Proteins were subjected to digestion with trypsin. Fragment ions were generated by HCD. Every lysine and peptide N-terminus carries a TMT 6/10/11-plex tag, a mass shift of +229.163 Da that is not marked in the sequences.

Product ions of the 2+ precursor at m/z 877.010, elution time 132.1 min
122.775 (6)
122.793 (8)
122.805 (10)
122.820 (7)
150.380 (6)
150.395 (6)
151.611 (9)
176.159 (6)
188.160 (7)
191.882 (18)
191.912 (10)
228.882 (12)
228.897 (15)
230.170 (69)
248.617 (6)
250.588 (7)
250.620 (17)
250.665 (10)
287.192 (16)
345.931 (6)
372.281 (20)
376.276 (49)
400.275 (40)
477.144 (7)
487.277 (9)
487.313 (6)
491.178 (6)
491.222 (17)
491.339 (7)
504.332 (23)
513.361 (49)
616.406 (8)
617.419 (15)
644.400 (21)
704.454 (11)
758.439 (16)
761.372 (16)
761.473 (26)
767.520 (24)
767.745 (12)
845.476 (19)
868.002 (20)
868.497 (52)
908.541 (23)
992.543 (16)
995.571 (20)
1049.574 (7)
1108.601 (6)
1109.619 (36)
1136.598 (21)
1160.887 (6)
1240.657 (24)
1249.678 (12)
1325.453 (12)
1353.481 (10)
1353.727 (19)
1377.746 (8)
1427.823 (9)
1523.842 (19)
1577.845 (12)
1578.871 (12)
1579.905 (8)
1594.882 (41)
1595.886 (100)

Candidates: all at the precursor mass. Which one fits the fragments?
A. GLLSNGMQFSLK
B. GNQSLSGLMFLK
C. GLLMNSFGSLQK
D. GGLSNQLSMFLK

Best fit: C
Ion matches (b and y): 7 for A, 3 for B, 20 for C and 3 for D.

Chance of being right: 99%
Peak assignments: 376.276 -> y1, 504.332 -> y2, 617.419 -> y3, 704.454 -> y4, 761.473 -> y5, 908.541 -> y6, 995.571 -> y7, 1109.619 -> y8, 1240.657 -> y9, 287.192 -> b1, 400.275 -> b2, 513.361 -> b3, 644.400 -> b4, 758.439 -> b5, 845.476 -> b6, 992.543 -> b7, 1049.574 -> b8, 1136.598 -> b9, 1249.678 -> b10, 1377.746 -> b11, 487.313 -> y2-NH3, 372.281 -> a2, 616.406 -> a4, 1108.601 -> a9, 868.002 -> precursor-H2O 2+, 868.497 -> precursor-NH3 2+, 230.170 -> cleaved tag